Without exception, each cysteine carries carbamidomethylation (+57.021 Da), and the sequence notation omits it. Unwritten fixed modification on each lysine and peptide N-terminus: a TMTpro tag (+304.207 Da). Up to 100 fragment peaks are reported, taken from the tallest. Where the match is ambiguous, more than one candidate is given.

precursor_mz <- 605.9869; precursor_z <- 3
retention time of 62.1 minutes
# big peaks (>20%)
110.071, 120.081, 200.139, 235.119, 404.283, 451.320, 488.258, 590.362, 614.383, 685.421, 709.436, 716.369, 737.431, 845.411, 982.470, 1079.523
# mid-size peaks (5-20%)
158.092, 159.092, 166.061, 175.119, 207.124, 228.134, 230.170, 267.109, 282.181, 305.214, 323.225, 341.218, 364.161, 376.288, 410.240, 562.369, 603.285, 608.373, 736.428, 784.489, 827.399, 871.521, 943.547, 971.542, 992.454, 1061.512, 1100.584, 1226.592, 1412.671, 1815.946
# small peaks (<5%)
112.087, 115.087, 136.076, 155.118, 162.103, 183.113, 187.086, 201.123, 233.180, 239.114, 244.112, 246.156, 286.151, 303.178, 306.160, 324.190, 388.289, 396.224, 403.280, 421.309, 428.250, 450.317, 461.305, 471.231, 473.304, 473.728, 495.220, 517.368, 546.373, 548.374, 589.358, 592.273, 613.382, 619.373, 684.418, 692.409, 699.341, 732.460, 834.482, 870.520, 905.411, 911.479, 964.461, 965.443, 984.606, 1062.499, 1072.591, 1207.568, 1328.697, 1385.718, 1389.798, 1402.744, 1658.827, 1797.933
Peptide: VWFPHELDGQGAR
Match probability: 99%
Chemical formula: C77[13C]7H123N21[15N]2O22
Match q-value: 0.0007
Observed mass: 1814.939 Da
Order taken from the database: none
Interpreted peaks: imm(H) 110.071, imm(R-NH3) 112.087, imm(F) 120.081, y1-NH3 158.092, imm(W) 159.092, y1 175.119, int. PH-CO 207.124, int. PH 235.119, int. HE-CO 239.114, y2 246.156, int. HE 267.109, y3-NH3 286.151, y3 303.178, tag ion 305.214, int. PHE 364.161, a1 376.288, b1 404.283, y5-NH3 471.231, y5 488.258, int. HELD 495.220, a2 562.369, b2 590.362, int. PHELD 592.273, y6 603.285, y7-NH3 699.341, a3 709.436, y7 716.369, b3 737.431, y8-H2O 827.399, b4 834.482, y8 845.411, a5 943.547, y9-H2O 964.461, y9-NH3 965.443, b5 971.542, y9 982.470, y10-H2O 1061.512, y10-NH3 1062.499, a6 1072.591, y10 1079.523, b6 1100.584, y11 1226.592, b8 1328.697, b9 1385.718, y12 1412.671, precursor 1815.946

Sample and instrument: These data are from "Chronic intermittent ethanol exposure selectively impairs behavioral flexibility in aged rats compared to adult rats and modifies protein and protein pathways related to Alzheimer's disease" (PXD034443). Organism of origin: Rattus norvegicus. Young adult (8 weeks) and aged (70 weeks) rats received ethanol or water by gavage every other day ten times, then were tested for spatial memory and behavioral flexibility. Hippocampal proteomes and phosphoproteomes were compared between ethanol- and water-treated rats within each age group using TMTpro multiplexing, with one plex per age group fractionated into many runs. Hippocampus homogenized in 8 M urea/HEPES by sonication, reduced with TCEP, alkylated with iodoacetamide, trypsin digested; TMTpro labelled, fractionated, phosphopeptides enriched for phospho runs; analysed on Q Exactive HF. The protease here was trypsin. The instrument was Q Exactive HF.